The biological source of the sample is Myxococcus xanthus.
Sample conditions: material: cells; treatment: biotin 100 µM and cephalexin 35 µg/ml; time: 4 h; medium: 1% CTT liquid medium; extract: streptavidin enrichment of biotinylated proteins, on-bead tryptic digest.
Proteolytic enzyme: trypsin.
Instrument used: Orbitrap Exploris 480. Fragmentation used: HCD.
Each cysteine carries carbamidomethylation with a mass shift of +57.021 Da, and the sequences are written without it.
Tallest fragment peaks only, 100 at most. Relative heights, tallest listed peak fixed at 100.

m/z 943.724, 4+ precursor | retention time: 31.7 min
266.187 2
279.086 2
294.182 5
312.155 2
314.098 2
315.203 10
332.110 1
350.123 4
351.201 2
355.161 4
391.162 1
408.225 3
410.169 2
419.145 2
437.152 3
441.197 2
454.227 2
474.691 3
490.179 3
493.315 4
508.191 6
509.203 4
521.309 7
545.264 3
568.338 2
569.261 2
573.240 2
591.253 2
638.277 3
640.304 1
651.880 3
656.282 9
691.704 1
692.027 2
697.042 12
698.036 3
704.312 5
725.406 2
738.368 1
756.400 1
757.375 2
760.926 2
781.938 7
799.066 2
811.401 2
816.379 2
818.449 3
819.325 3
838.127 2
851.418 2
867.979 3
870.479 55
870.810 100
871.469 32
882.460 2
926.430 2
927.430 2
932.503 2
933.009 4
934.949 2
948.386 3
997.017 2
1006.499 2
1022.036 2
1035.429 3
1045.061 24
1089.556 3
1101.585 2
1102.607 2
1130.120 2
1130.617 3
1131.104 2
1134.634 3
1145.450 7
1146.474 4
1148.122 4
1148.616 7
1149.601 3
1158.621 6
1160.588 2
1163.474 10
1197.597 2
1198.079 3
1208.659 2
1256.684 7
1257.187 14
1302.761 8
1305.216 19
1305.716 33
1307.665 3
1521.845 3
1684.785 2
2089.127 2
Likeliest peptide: M[Oxidation]MASAPVDESQPPVGGLPQEVDAFPAALRPEGPVPAK
Conf.: low, 60%
Other contenders: MM[Oxidation]ASAPVDESQPPVGGLPQEVDAFPAALRPEGPVPAK - very low, 35%
Fragment matches, assuming the first: b(2) = 279.086, PPV internal = 294.182, PVD internal = 312.155, y(3) = 315.203, b(3)-H2O = 332.110, b(3) = 350.123, PPVG internal = 351.201, PQE internal = 355.161, PPVGG internal = 408.225, b(4)-H2O = 419.145, b(4) = 437.152, PVDE internal = 441.197, b(5)-H2O = 490.179, b(5) = 508.191, PPVGGL internal = 521.309, y(6) = 568.338, PQEVD internal = 569.261, y(13)^2+ = 651.880, y(20)^3+ = 697.042, b(7) = 704.312, y(14)^2+ = 725.406, y(15)^2+ = 760.926, y(16)^2+ = 818.449, b(8) = 819.325, y(25)^3+ = 838.127, y(17)^2+ = 867.979, y(26)^3+ = 870.479, y(26)^3+ isotope = 870.810, y(18)^2+ = 932.503, y(18)^2+ isotope = 933.009, b(9) = 948.386, b(10) = 1035.429, y(20)^2+ = 1045.061, y(21)^2+ = 1101.585, y(22)^2+ = 1130.120, y(22)^2+ isotope = 1130.617, b(11)-H2O = 1145.450, y(23)-H2O^2+ = 1149.601, y(23)^2+ = 1158.621, b(11) = 1163.474, y(25)^2+ = 1256.684, y(25)^2+ isotope = 1257.187, y(13) = 1302.761, y(26)^2+ = 1305.216, y(26)^2+ isotope = 1305.716, y(20) = 2089.127